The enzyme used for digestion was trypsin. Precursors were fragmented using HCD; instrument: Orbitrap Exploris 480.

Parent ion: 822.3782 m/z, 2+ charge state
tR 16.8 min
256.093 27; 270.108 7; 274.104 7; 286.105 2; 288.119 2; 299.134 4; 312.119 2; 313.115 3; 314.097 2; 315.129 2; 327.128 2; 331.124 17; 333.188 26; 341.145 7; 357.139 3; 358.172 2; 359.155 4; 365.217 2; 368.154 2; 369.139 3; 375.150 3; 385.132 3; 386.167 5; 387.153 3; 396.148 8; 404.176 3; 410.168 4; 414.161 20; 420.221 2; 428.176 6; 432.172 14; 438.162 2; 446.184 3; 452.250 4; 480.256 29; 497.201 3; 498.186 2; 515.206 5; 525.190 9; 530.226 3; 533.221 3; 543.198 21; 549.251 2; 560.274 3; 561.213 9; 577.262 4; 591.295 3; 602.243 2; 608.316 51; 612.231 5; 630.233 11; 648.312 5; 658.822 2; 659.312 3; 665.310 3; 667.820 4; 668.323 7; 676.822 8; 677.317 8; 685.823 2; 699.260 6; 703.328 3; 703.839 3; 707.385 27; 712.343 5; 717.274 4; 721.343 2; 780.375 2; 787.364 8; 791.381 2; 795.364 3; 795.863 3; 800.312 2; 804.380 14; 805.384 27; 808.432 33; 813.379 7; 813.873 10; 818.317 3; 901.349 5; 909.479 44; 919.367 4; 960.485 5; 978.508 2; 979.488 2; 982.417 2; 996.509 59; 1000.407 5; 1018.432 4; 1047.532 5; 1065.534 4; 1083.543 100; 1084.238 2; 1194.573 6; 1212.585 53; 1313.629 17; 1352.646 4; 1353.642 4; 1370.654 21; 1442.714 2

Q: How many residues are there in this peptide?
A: It contains 16 residues.

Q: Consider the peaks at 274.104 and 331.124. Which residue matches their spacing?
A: Delta = 57.020; match: glycine (G) (residue mass 57.021).

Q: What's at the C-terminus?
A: That is arginine (R).

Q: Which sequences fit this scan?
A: DSAGTESSTTVQFSAR
How sure: 99%
Lower-ranked matches: none

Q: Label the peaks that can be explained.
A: 333.19 [y3+], 480.26 [y4+], 608.32 [y5+], 707.39 [y6+], 808.43 [y7+], 909.48 [y8+], 996.51 [y9+], 1083.54 [y10+], 1212.59 [y11+], 1313.63 [y12+], 1370.65 [y13+], 721.34 [y14++], 274.10 [b3+], 331.12 [b4+], 432.17 [b5+], 561.21 [b6+], 978.51 [y9-H2O+], 979.49 [y9-NH3+], 1065.53 [y10-H2O+], 1194.57 [y11-H2O+], 648.31 [y12-H2O++], 1352.65 [y13-H2O+], 676.82 [y13-H2O++], 677.32 [y13-NH3++], 712.34 [y14-H2O++], 256.09 [b3-H2O+], 313.12 [b4-H2O+], 414.16 [b5-H2O+], 630.23 [b7-H2O+], 717.27 [b8-H2O+], 818.32 [b9-H2O+], 919.37 [b10-H2O+], 1018.43 [b11-H2O+], 404.18 [a5+], 533.22 [a6+], 813.38 [p-H2O++], 813.87 [p-NH3++], 270.11 [internal-GTE-H2O], 288.12 [internal-GTE], 359.16 [internal-AGTE], 375.15 [internal-GTES], 1353.64 [y13-H2O+ isotope]

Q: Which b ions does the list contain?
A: b3, b4, b5 and b6.

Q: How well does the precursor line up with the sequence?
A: Compared with the calculated m/z (822.3790), the error amounts to -1.0 ppm.

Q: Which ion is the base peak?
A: The peak at m/z 1083.543 belongs to y10+, i.e. the last 10 residues (SSTTVQFSAR), charge 1+.

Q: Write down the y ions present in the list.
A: y3, y4, y5, y6, y7, y8, y9, y10, y11, y12, y13 and y14.